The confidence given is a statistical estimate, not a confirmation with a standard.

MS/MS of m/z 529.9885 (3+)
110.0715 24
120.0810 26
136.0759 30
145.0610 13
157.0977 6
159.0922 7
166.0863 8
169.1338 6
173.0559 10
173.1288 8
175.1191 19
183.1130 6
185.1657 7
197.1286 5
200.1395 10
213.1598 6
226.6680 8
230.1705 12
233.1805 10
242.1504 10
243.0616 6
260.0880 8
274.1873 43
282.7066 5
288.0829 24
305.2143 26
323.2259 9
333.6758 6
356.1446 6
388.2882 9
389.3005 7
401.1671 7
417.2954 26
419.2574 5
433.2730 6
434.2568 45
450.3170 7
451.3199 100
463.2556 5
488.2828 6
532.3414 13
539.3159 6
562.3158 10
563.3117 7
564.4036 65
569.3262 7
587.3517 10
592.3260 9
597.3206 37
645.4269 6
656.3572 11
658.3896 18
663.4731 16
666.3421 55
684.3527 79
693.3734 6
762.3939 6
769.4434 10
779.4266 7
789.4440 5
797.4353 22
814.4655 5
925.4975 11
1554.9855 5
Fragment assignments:
136.0759,immonium Y
185.1657,VL-CO internal
213.1598,VL internal
242.1504,LQ internal
282.7066,y2++
305.2143,intact tag
434.2568,b1+
451.3199,y1+
564.4036,y2+
569.3262,a2+
597.3206,b2+
656.3572,a3+
663.4731,y3+
666.3421,b3-H2O+
684.3527,b3+
769.4434,a4+
779.4266,b4-H2O+
797.4353,b4+
925.4975,b5+
Peptide call: (+304.21)-EYSLQVLK(+304.21)
Probability: 99%
Mods: a TMTpro tag on the N-terminus and a TMTpro tag on K8 | Molecular formula: C61[13C]14H124N12[15N]4O20 | Matched intensity: 54% | Backbone bonds with an ion: 7 of 7 | Order not fixed by the main ion series: none

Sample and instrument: Material from Homo sapiens was analysed. Sample details: strain: LNCaP; material: nuclear lysate. The enzyme used for digestion was trypsin. Fragment spectra were generated by HCD and measured on Orbitrap Exploris 480.